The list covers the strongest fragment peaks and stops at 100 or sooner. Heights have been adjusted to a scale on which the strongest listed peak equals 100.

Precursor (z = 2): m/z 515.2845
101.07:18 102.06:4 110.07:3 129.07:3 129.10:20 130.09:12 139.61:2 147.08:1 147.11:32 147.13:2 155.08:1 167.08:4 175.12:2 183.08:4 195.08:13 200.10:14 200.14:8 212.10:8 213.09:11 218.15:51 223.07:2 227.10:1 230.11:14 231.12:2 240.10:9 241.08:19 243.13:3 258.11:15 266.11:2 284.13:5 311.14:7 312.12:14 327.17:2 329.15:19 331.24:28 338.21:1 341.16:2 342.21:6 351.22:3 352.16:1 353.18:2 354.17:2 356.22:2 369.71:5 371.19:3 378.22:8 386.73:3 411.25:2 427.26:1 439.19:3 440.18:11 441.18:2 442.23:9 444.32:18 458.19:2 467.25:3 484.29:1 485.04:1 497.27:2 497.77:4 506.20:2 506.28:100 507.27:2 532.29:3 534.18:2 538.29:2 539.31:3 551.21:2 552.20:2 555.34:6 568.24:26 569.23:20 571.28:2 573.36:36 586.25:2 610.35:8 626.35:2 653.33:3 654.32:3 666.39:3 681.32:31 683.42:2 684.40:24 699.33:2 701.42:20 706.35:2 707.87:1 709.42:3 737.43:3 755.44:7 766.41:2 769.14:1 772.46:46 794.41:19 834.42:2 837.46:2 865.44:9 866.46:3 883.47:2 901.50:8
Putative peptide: QEAQEIIAK [99%]
Mods: none | Chemical formula: C44H76N12O16 | Theoretical neutral mass: 1028.5502 Da | Mass error: +4.1 ppm | Explained intensity: 82% | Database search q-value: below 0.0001 | From protein: ATP synthase subunit b (atpF, A0A8S0X330) | Location: 72-80 | Measured neutral mass: 1028.554 Da | Residues whose order the peaks leave open: none
Peak assignments: p-H2O++ 506.28, y2 218.15, y7 772.46, y5 573.36, y1 147.11, b6-H2O 681.32, y3 331.24, b5-H2O 568.24, y6-NH3 684.40, b5-NH3 569.23, y6 701.42, y1-H2O 129.10, b3 329.15, b7-H2O 794.41, b2-NH3 241.08, a1 101.07, y4 444.32, b2 258.11, a2 230.11, b3-NH3 312.12, internal-AQ 200.10, y1-NH3 130.09, b4-NH3 440.18, internal-AQEI 442.23, b8-H2O 865.44, b2-H2O 240.10, y7-NH3++ 378.22, y8 901.50, y2-H2O 200.14, b3-H2O 311.14, y7-NH3 755.44, y6-H2O++ 342.21, immonium E 102.06, b4-H2O 439.19, internal-QEI 371.19, y7++ 386.73, internal-EI 243.13, y6++ 351.22, internal-EII 356.22, b5 586.25, y6-H2O 683.42, b6 699.33, internal-EAQE 458.19, internal-QEI-H2O 353.18, internal-EII-H2O 338.21, internal-EIIA 427.26
Apparently also in the isolation window: KHVDPEQVAQHVR (3+), giving y1 175.12, y3 411.25, y4 539.31, y5 610.35, b6 706.35, y6 709.42, b7 834.42

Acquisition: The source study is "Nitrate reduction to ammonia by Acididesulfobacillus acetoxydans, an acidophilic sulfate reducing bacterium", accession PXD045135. Material from Acididesulfobacillus acetoxydans was analysed. The sample: strain: DSM 29876; material: cells; medium: anoxic basal medium with glycerol and yeast extract; time: mid-exponential phase; treatment: sulfate as electron acceptor (20 mM sulfate). Protein cleavage by trypsin. Tandem mass spectra were obtained on Orbitrap Exploris 480 by means of HCD fragmentation.